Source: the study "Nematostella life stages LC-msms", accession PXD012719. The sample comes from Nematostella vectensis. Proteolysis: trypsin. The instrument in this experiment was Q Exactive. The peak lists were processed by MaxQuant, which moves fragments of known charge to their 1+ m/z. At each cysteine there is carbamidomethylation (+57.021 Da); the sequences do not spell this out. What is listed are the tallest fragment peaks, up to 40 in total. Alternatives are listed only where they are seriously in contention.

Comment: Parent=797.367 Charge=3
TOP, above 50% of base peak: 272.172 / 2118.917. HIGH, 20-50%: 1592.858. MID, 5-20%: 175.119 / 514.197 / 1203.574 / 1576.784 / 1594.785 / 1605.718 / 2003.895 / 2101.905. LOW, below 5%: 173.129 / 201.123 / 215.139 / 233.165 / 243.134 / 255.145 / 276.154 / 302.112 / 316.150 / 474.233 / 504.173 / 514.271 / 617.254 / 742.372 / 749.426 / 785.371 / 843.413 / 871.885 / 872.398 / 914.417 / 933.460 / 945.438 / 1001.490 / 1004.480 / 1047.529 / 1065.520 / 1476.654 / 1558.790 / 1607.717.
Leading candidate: RLEDEVTCSICIEHFNDPR
Estimated confidence: tentative, 50%
Also possible: RLEDEVTCSLCIEHFNDPR [tentative, 50%]
Fragment ions (first sequence): internal VT-CO 173.129 | y1 175.119 | internal VT 201.123 | internal LE-CO 215.139 | internal LE 243.134 | y2-NH3 255.145 | y2 272.172 | y5-NH3(2+) 316.150 | b4 514.271 | b6 742.372 | y6 785.371 | b7 843.413 | b14(2+) 871.885 | y7 914.417 | b15(2+) 945.438 | b10 1203.574 | b12 1476.654 | b13 1605.718 | b16 2003.895 | b17-NH3 2101.905 | b17 2118.917